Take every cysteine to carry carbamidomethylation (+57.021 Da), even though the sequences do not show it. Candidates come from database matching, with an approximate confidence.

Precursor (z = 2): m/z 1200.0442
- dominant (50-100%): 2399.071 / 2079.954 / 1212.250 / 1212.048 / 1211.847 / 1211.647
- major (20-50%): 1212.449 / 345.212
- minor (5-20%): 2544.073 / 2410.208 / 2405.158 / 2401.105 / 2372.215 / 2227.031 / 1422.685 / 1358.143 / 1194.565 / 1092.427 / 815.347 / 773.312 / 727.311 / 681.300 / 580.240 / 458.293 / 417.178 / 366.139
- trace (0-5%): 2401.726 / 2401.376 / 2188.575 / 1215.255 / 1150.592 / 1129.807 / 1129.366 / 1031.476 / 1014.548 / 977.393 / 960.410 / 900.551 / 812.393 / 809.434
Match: N[Deamidated]GFPYFSYDLGSGDTSTMIPTK
Probability: 0.75
Other possibilities: something else (prob. 0.25)
Peak identities:
y3 345.21
b4 417.18
y4 458.29
b5 580.24
b6 727.31
int(PYFSYD) 773.31
b8 977.39
y19-H2O++ 1031.48
b9 1092.43
y12 1194.57
y14 1422.69
y19 2079.95
y20 2227.03
parent 2399.07

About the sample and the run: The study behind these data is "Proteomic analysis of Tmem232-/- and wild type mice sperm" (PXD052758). The sample under study is from Mus musculus. Sample conditions: material: sperm from caudal epididymis; time: 8 weeks old; multiplexed genotypes: Tmem232 knockout and wild type. For digestion, trypsin was used. Instrument = timsTOF Pro. The peak lists were processed by MaxQuant, which moves fragments of known charge to their 1+ m/z.